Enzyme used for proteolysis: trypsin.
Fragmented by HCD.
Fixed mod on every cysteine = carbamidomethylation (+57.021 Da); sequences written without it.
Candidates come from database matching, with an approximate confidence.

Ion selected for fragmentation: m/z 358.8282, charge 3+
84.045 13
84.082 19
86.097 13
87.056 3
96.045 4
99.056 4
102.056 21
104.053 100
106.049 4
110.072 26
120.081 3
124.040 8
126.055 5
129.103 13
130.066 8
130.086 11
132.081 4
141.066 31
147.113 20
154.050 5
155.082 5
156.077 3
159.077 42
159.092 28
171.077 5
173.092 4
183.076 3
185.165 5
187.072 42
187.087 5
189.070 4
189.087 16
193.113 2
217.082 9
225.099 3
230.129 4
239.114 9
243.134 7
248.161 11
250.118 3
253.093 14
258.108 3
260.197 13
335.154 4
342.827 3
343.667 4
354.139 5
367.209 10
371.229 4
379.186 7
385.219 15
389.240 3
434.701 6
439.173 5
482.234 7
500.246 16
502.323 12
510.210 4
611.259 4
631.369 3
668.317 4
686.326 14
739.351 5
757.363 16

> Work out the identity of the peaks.
147.113 y1 | 248.161 y2 | 385.219 y3 | 193.113 y3++ | 500.246 y4 | 686.326 y5 | 343.667 y5++ | 757.363 y6 | 379.186 y6++ | 189.070 b2 | 129.103 y1-H2O | 130.086 y1-NH3 | 367.209 y3-H2O | 482.234 y4-H2O | 668.317 y5-H2O | 335.154 y5-NH3++ | 739.351 y6-H2O | 434.701 y7-H2O++ | 159.077 int. GE-CO | 187.072 int. GE | 225.099 int. DH-CO | 239.114 int. HT | 253.093 int. DH | 258.108 int. GEA | 354.139 int. DHT | 439.173 int. WDH | 510.210 int. AWDH | 84.045 immonium E-H2O | 84.082 immonium K-NH3 | 102.056 immonium E | 104.053 immonium M | 110.072 immonium H | 159.092 immonium W

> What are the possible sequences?
- MGEAWDHTK | 0.99

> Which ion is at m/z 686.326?
Ion: y5. m/z: 686.326. Corresponds to the last 5 residues (WDHTK), charge 1+.

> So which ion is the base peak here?
At m/z 104.053: immonium M, corresponding to the immonium ion of methionine.

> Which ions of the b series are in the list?
b2.

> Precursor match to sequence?
Referenced to the computed m/z of 358.8273, the error is +2.5 ppm.